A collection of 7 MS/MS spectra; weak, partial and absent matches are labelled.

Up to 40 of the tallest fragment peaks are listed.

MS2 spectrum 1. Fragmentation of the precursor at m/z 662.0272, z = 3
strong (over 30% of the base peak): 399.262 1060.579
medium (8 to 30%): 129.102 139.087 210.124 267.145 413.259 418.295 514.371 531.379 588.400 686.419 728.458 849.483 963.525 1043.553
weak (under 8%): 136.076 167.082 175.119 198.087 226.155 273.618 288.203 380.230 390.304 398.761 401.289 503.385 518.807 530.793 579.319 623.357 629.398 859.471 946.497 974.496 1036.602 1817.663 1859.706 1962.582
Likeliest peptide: [iTRAQ8plex]-LIGAS[Phospho]PPNYGDLLLR isolated at M+1 - secure
Annotated peaks: 136.076 (immonium Y); 175.119 (y1); 288.203 (y2); 390.304 (a1); 401.289 (y3); 418.295 (b1); 503.385 (a2); 514.371 (y4); 530.793 (y9++); 531.379 (b2); 579.319 (y10++); 588.400 (b3); 629.398 (y5); 686.419 (y6); 728.458 (b5-H3PO4); 849.483 (y7); 946.497 (y8-NH3); 963.525 (y8); 1036.602 (b8-H3PO4); 1043.553 (y9-NH3); 1060.579 (y9)

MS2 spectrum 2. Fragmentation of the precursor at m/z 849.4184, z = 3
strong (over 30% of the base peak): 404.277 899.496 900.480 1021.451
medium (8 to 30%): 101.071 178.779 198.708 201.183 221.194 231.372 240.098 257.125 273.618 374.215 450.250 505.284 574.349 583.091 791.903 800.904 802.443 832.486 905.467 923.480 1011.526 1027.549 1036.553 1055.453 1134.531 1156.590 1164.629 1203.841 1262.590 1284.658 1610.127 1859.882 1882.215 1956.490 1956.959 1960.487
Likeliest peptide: none found

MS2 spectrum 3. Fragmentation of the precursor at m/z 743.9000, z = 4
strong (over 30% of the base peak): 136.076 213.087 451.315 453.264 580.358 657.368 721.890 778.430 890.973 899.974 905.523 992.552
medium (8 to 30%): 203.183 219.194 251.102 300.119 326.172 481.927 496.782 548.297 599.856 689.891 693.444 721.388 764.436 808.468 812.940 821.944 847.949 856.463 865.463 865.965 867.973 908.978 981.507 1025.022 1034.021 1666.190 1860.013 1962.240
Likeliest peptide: [iTRAQ8plex]-M[Oxidation]K[iTRAQ8plex]ASGVDELSSSYSPDLEK[iTRAQ8plex] isolated at M+1 - secure
Annotated peaks: 136.076 (immonium Y); 213.087 (int(PD)); 251.102 (int(SY)); 300.119 (int(SPD)); 326.172 (int(PDL)); 451.315 (y1); 453.264 (y5++); 496.782 (y6++); 580.358 (y2); 599.856 (b6++); 657.368 (b7++); 693.444 (y3); 721.890 (b8++); 778.430 (b9++); 808.468 (y4); 812.940 (b10-H2O++); 821.944 (b10++); 856.463 (b11-H2O++); 865.463 (b11++); 865.965 (b11++ isotope); 899.974 (b12-H2O++); 905.523 (y5); 908.978 (b12++); 981.507 (b13-H2O++); 992.552 (y6); 1025.022 (b14-H2O++); 1034.021 (b14++)

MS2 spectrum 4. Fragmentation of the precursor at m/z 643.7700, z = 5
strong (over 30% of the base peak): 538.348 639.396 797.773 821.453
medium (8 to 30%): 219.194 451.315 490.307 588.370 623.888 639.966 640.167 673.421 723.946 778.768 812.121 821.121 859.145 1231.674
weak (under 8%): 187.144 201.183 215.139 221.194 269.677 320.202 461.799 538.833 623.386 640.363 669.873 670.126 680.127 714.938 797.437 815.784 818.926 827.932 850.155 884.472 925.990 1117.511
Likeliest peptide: [iTRAQ8plex]-K[iTRAQ8plex]NAGPVAVTIETTRGDDGALTSK[iTRAQ8plex] isolated at M+1 - secure
Annotated peaks: 187.144 (int(TI-CO)); 215.139 (int(TI)); 269.677 (y2++); 320.202 (y3++); 451.315 (y1); 461.799 (b3++); 490.307 (b4++); 538.348 (y2); 538.833 (b5++); 588.370 (b6++); 623.888 (b7++); 639.396 (y3); 639.966 (prec-H2O^5); 640.167 (prec-NH3^5); 640.363 (prec-NH3^5 isotope); 673.421 (b8++); 714.938 (b9-H2O++); 723.946 (b9++); 778.768 (b17+++); 797.773 (b18+++); 818.926 (y13-H2O++); 821.453 (b19+++); 827.932 (y13++); 859.145 (b20+++); 884.472 (y14++); 925.990 (y15-H2O++); 1231.674 (b19++)

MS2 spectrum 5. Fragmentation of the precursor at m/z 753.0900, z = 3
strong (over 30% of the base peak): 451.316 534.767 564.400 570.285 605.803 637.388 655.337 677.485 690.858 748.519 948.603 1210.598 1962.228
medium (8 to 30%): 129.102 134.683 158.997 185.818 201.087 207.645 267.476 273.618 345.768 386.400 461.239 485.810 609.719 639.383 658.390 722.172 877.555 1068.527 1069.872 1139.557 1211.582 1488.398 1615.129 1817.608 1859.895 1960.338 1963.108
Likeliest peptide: [iTRAQ8plex]-IGS[Phospho]PTVEAAVAEALLK[iTRAQ8plex] - probable; alternatively [iTRAQ8plex]-IGSPT[Phospho]VEAAVAEALLK[iTRAQ8plex] - outside chance
Same sequence; the site is what is uncertain.
Annotated peaks under the best match: 451.316 (y1); 564.400 (y2); 677.485 (y3); 748.519 (y4); 877.555 (y5); 948.603 (y6); 1068.527 (b7); 1139.557 (b8); 1210.598 (b9); 1211.582 (b9 isotope)

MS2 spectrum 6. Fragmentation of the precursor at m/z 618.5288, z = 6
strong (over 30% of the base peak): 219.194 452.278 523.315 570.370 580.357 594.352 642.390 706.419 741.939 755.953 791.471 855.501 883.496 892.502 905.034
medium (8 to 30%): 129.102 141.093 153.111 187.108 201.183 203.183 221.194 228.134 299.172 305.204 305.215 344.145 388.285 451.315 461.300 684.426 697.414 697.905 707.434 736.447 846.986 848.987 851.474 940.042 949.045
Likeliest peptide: [iTRAQ8plex]-FAALK[iTRAQ8plex]LDDVDSIVQAVQK[iTRAQ8plex]DGVEK[iTRAQ8plex] isolated at M+1 - secure
Annotated peaks: 228.134 (int(VQ)); 299.172 (int(VQA)); 305.215 (tag ion); 344.145 (int(LDD)); 451.315 (y1); 452.278 (b1); 523.315 (b2); 570.370 (b5++); 580.357 (y2); 594.352 (b3); 642.390 (y6++); 684.426 (b7++); 697.414 (y7-H2O++); 697.905 (y7-NH3++); 706.419 (y7++); 707.434 (b4); 736.447 (y4); 741.939 (b8++); 755.953 (y8++); 791.471 (b9++); 846.986 (y10-NH3++); 848.987 (b10++); 851.474 (y5); 855.501 (y10++); 883.496 (b11-H2O++); 892.502 (b11++); 905.034 (y11++); 940.042 (b12-H2O++); 949.045 (b12++)

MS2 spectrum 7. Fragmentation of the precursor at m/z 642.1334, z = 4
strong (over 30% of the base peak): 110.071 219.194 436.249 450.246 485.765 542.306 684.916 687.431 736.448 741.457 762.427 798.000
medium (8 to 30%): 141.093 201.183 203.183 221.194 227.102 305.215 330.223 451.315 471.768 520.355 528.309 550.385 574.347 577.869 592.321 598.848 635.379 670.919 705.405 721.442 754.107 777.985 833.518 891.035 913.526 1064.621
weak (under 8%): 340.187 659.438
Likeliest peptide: [iTRAQ8plex]-ASELGHALLVDDGK[iTRAQ8plex]VK[iTRAQ8plex] isolated at M+1 - secure
Annotated peaks: 110.071 (immonium H); 305.215 (tag ion); 450.246 (b6++); 451.315 (y1); 485.765 (b7++); 520.355 (y4++); 542.306 (b8++); 550.385 (y2); 577.869 (y5++); 592.321 (b3); 598.848 (b9++); 635.379 (y6++); 684.916 (y7++); 705.405 (b4); 741.457 (y8++); 762.427 (b5); 798.000 (y9++); 833.518 (y10++)

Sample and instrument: The biological material was derived from Phaeodactylum tricornutum. Note that the instrument was LTQ Orbitrap Velos.